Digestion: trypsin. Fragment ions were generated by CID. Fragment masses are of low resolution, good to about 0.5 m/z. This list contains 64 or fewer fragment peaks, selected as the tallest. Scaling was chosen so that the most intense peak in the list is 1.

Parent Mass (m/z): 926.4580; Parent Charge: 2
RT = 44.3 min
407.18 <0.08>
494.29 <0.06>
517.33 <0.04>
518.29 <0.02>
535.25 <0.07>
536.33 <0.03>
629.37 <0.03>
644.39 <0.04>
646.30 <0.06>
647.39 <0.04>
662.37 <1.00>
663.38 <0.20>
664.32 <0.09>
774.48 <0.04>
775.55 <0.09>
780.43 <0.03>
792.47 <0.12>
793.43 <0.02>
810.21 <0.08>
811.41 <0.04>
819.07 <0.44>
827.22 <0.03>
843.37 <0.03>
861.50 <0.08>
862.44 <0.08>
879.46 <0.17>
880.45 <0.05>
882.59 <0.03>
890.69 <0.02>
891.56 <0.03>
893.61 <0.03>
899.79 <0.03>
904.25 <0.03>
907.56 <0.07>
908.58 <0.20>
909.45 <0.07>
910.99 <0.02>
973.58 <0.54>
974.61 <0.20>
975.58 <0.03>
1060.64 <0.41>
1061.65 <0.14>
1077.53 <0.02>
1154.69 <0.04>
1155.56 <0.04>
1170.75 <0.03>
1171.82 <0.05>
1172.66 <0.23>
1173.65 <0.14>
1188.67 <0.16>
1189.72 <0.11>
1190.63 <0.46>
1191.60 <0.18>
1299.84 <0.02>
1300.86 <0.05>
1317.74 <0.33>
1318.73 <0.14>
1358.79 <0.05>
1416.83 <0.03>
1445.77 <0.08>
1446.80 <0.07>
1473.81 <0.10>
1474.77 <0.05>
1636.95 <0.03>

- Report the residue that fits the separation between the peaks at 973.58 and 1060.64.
  Subtraction gives 87.06, which matches the residue mass of serine (S) (87.03).

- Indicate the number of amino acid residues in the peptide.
  The peptide is 17 residues long.

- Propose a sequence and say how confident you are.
  SQYGVEQSPTLPASPYK
Probability: 0.99

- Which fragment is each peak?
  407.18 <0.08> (y3)
494.29 <0.06> (y4)
517.33 <0.04> (b5-H2O)
518.29 <0.02> (?)
535.25 <0.07> (b5)
536.33 <0.03> (b5 iso1)
629.37 <0.03> (?)
644.39 <0.04> (y6-H2O)
646.30 <0.06> (b6-H2O)
647.39 <0.04> (?)
662.37 <1.00> (y6)
663.38 <0.20> (y6 iso1)
664.32 <0.09> (b6)
774.48 <0.04> (b7-H2O)
775.55 <0.09> (y7)
780.43 <0.03> (?)
792.47 <0.12> (b7)
793.43 <0.02> (b7 iso1)
810.21 <0.08> (y15-H2O 2+)
811.41 <0.04> (?)
819.07 <0.44> (y15 2+)
827.22 <0.03> (?)
843.37 <0.03> (?)
861.50 <0.08> (b8-H2O)
862.44 <0.08> (?)
879.46 <0.17> (b8)
880.45 <0.05> (b8 iso1)
882.59 <0.03> (?)
890.69 <0.02> (?)
891.56 <0.03> (?)
893.61 <0.03> (?)
899.79 <0.03> (?)
904.25 <0.03> (?)
907.56 <0.07> (?)
908.58 <0.20> (?)
909.45 <0.07> (?)
910.99 <0.02> (?)
973.58 <0.54> (y9)
974.61 <0.20> (y9 iso1)
975.58 <0.03> (?)
1060.64 <0.41> (y10)
1061.65 <0.14> (y10 iso1)
1077.53 <0.02> (b10)
1154.69 <0.04> (?)
1155.56 <0.04> (?)
1170.75 <0.03> (y11-H2O)
1171.82 <0.05> (?)
1172.66 <0.23> (b11-H2O)
1173.65 <0.14> (b11-H2O iso1)
1188.67 <0.16> (y11)
1189.72 <0.11> (y11 iso1)
1190.63 <0.46> (b11)
1191.60 <0.18> (b11 iso1)
1299.84 <0.02> (y12-H2O)
1300.86 <0.05> (?)
1317.74 <0.33> (y12)
1318.73 <0.14> (y12 iso1)
1358.79 <0.05> (b13)
1416.83 <0.03> (y13)
1445.77 <0.08> (b14)
1446.80 <0.07> (b14 iso1)
1473.81 <0.10> (y14)
1474.77 <0.05> (y14 iso1)
1636.95 <0.03> (y15)

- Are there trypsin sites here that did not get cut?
  No site was missed.

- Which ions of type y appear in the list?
  y3, y4, y6, y7, y9, y10, y11, y12, y13, y14 and y15.

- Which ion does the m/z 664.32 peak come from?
  For m/z 664.32, the assignment is b6: the first 6 residues (SQYGVE), charge 1+.